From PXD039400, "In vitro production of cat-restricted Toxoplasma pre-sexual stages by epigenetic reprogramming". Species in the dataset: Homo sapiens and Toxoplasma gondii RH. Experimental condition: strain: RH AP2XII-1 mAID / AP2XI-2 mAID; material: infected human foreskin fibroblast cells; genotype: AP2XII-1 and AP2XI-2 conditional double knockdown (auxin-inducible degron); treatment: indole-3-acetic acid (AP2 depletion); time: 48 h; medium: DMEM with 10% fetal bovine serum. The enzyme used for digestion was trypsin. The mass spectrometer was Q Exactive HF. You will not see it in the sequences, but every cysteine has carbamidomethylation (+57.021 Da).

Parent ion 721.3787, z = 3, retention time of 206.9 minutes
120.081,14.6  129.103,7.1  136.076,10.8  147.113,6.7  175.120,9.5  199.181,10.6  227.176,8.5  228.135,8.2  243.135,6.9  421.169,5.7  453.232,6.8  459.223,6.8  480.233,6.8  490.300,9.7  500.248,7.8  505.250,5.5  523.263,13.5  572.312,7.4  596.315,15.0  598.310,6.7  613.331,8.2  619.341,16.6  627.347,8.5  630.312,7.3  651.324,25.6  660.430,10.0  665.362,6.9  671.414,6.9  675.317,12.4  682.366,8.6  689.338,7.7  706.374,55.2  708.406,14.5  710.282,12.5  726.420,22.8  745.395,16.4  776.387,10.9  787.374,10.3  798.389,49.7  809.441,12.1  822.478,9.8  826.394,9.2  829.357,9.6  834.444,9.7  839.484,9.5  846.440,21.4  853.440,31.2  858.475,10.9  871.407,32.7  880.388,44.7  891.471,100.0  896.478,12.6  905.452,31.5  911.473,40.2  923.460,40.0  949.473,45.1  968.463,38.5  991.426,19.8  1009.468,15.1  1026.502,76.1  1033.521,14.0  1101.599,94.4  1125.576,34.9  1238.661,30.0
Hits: {"ILASGANVILTTQGIDDMAMK": "fairly confident"}
Modified residues: none; Elemental formula: C92H160N24O31S2; Theoretical neutral mass: 2161.1123 Da; Error: +0.9 ppm; Cleavages seen: 8 of 20; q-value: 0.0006; Source protein: T-complex protein 1 subunit alpha (BN1205_025520, B9PHJ9); Location: 276-296
Peak annotations: 129.103 y1-H2O | 147.113 y1 | 199.181 a2 | 227.176 b2 | 480.233 y4 | 627.347 b7 | 708.406 b8-H2O | 710.282 y6 | 726.420 b8 | 822.478 b9-NH3 | 839.484 b9 | 880.388 y8 | 968.463 y19(2+) | 991.426 y9-NH3
Apparently also in the isolation window: HKEINDSVIVDLFQGQYR, charge 3, m/z 721.04; its peaks: 175.120 y1 | 523.263 y4 | 651.324 y5 | 798.389 y6 | 911.473 y7 | 923.460 b8 | 1026.502 y8 | 1125.576 y9 | 1238.661 y10